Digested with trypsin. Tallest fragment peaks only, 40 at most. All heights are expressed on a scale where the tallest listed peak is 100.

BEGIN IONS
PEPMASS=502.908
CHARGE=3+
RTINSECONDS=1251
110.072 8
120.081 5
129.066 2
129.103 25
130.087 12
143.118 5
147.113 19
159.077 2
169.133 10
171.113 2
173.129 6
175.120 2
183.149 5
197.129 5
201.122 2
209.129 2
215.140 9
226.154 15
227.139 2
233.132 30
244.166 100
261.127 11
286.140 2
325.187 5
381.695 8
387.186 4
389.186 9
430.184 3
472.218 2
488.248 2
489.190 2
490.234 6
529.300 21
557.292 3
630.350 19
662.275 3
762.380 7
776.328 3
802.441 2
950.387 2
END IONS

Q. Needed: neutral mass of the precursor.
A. 1505.702 Da [(m/z − 1.00728) × 3].

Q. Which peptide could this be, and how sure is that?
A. M(ox)LQTGDNTTGLDPK, probability 99%

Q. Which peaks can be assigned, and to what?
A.
| m/z | ion |
|---|---|
| 244.17 | y2 |
| 233.13 | a2 |
| 129.10 | y1-H2O |
| 529.30 | y5 |
| 630.35 | y6 |
| 147.11 | y1 |
| 226.15 | y2-H2O |
| 130.09 | y1-NH3 |
| 261.13 | b2 |
| 389.19 | b3 |
| 490.23 | b4 |
| 143.12 | GL-CO internal |
| 325.19 | b3-CH4SO |
| 197.13 | b2-CH4SO |
| 387.19 | TGLD internal |
| 662.28 | b6 |
| 776.33 | b7 |
| 227.14 | y2-NH3 |
| 286.14 | GLD internal |
| 159.08 | TG internal |
| 171.11 | GL internal |
| 472.22 | b4-H2O |

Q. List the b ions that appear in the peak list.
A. b2, b3, b4, b6 and b7.

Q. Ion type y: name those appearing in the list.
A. y1, y2, y5 and y6.